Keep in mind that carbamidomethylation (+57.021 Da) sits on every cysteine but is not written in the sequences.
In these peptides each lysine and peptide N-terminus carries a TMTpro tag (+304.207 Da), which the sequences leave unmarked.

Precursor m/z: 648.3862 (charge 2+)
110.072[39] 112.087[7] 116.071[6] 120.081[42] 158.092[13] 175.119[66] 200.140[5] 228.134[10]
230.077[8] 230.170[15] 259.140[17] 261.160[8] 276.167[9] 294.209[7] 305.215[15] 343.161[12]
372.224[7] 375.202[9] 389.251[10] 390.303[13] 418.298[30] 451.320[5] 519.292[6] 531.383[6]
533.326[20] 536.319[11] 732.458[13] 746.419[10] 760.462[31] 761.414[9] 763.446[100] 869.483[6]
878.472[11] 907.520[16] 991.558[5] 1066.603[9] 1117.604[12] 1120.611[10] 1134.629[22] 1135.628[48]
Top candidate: LDNIFLTR
Assignment confidence: 0.99
Formula: C53[13C]7H99N13[15N]2O16
Monoisotopic mass: 1294.7570 Da
Error: +0.7 ppm
Matched intensity: 65%
Bond coverage: 6 of 7
Protein's organism: Homo sapiens
Neutral mass: 1294.758 Da
Order taken from the database: N3-I4
Annotated peaks:
110.072[39][none] 112.087[7][imm R-NH3] 116.071[6][none] 120.081[42][imm F] 158.092[13][y1-NH3] 175.119[66][y1] 200.140[5][int(NI-CO)] 228.134[10][int(NI)]
230.077[8][int(DN)] 230.170[15][none] 259.140[17][y2-NH3] 261.160[8][int(IF)] 276.167[9][y2] 294.209[7][none] 305.215[15][intact tag] 343.161[12][int(DNI)]
372.224[7][y3-NH3] 375.202[9][int(NIF)] 389.251[10][y3] 390.303[13][a1] 418.298[30][b1] 451.320[5][none] 519.292[6][y4-NH3] 531.383[6][none]
533.326[20][b2] 536.319[11][y4] 732.458[13][none] 746.419[10][y6-NH3] 760.462[31][none] 761.414[9][none] 763.446[100][y6] 869.483[6][none]
878.472[11][y7] 907.520[16][b5] 991.558[5][none] 1066.603[9][none] 1117.604[12][none] 1120.611[10][none] 1134.629[22][none] 1135.628[48][none]

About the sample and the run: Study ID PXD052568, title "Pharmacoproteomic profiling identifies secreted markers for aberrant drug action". Biological source: Homo sapiens. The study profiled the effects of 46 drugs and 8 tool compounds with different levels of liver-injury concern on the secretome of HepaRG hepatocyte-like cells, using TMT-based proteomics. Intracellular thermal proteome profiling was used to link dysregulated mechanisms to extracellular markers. For digestion, trypsin was used.